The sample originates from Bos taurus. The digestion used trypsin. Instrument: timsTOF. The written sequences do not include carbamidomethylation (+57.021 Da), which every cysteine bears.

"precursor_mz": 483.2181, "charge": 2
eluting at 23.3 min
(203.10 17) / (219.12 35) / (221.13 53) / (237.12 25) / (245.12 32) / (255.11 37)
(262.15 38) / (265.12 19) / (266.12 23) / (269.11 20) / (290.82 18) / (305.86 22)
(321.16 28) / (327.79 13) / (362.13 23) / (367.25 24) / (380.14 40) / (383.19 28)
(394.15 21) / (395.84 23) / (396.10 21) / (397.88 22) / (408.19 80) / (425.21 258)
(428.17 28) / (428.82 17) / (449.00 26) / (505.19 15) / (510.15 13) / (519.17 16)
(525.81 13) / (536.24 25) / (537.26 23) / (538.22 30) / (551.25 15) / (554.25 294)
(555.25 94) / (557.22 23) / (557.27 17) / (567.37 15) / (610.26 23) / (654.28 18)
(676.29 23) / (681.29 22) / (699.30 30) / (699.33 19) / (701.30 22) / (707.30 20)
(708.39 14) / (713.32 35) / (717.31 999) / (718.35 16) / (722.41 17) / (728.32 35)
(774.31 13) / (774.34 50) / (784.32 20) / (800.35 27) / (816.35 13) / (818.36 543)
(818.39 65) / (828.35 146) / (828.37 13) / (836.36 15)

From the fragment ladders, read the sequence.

The precursor has m/z 483.2181 and charge 2+, which gives a neutral mass of 964.422 Da.

y series, C-terminal residue first, counted from water plus a proton (19.018):
y2 262.15: +243.13 = possibly D + K, or R + S (order not shown)
y3 425.21: +163.06 = Y
y4 554.25: +129.04 = E
y5 717.31: +163.06 = Y
y6 818.36: +101.05 = T
Interval from the last y ion to the full peptide (MH+): 147.07 = F

Result: FTYEY[gap 243.13], incomplete where a mass is shown.

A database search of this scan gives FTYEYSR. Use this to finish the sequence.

243.13 = SR (calculated 243.133)
Whole peptide: calculated 964.429 Da, measured 964.422.

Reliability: confident, 99%
Fragment assignments: [(221.13, "a2"), (245.12, "y2-NH3"), (262.15, "y2"), (362.13, "int(EYS-H2O)"), (380.14, "int(EYS)"), (408.19, "y3-NH3"), (425.21, "y3"), (536.24, "y4-H2O"), (554.25, "y4"), (557.22, "int(TYEY)"), (699.30, "y5-H2O"), (717.31, "y5"), (800.35, "y6-H2O"), (818.36, "y6")]